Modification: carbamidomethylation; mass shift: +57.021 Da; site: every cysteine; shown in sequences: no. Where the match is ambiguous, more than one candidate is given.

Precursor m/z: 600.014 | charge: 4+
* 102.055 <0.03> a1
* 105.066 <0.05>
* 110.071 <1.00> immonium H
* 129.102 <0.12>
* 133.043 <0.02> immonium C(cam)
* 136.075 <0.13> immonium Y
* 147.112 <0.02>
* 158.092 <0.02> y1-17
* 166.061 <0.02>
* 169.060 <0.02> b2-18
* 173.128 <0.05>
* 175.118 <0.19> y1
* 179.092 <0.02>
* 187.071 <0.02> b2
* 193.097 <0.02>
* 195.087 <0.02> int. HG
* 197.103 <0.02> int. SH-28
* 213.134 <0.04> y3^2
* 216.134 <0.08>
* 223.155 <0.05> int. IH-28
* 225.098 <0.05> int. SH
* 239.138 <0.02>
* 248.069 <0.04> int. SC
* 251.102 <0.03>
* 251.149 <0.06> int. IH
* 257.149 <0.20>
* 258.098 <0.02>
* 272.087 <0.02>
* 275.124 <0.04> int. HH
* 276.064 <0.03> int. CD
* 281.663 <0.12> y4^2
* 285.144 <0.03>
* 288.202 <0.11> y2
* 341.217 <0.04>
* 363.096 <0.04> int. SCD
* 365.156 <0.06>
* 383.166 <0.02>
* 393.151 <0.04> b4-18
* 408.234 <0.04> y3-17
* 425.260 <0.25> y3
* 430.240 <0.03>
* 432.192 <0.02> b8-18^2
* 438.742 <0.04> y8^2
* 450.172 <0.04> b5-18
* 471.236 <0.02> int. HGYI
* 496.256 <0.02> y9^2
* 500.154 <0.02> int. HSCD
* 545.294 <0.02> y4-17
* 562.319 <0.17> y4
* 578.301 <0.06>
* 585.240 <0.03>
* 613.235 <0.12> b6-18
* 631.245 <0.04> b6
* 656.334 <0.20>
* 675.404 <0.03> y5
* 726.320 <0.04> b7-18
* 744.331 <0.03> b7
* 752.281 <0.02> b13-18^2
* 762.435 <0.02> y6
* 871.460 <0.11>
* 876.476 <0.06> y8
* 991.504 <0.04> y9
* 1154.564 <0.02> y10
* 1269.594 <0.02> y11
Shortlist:
* EGSHGYIHSCDYDGGSIHHIR [near certain, 99%]
Elemental formula: C101H145N33O34S; Calculated mass: 2396.0352 Da; Protein: Pro-epidermal growth factor (Egf, A0A1W2Q6M4); Protein positions: 223-243; Species: Rattus norvegicus; Stretches of unproven order: E1-G2, S3-Y6, H8-C10

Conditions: Derived from Rattus norvegicus. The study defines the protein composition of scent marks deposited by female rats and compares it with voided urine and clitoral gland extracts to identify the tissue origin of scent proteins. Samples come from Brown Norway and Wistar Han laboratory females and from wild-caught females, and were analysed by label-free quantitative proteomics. The sample: method: nanoLC-MS/MS, data-dependent acquisition, label-free. Cleaved with trypsin.